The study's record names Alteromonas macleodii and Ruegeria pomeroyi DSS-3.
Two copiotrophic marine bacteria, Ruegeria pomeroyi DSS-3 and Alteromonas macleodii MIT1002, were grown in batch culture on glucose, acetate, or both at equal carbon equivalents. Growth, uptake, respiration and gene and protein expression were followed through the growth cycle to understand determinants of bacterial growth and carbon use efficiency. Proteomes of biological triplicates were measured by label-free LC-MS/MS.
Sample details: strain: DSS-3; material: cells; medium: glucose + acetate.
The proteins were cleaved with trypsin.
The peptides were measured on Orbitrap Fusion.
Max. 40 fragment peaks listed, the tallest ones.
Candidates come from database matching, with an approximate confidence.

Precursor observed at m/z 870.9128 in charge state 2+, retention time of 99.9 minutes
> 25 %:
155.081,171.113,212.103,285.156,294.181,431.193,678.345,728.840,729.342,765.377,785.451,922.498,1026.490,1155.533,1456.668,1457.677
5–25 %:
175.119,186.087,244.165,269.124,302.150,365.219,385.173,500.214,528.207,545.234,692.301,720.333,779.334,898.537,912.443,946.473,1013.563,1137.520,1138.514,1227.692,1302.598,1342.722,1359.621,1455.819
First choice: AVNPGFENFSPSEAFK (almost certain, 99%)
Modified residues: none; Molecular formula: C80H113N19O25; Share of listed intensity explained: 73%; Bonds covered: 11 of 15; Protein match: 4-carboxymuconolactone decarboxylase, putative (SPO2768, Q5LPT1); Residues: 21-36; Taxon: Ruegeria pomeroyi; Precursor neutral mass: 1739.811 Da
Fragment assignments:
y6 678.345
y13++ isotope 729.342
y13++ 728.840
y7 765.377
y13 isotope 1457.677
b2 171.113
y9 1026.490
y13 1456.668
y10 1155.533
internal PGFE 431.193
internal PG 155.081
y2 294.181
internal NP 212.103
b3 285.156
y8 912.443
y3 365.219
y12 1359.621
internal PGF 302.150
y11 1302.598
internal PGFEN 545.234
internal PSEA 385.173
internal NPG 269.124
y10-NH3 1138.514
y10-H2O 1137.520
y13-NH3++ 720.333
internal PGFENF 692.301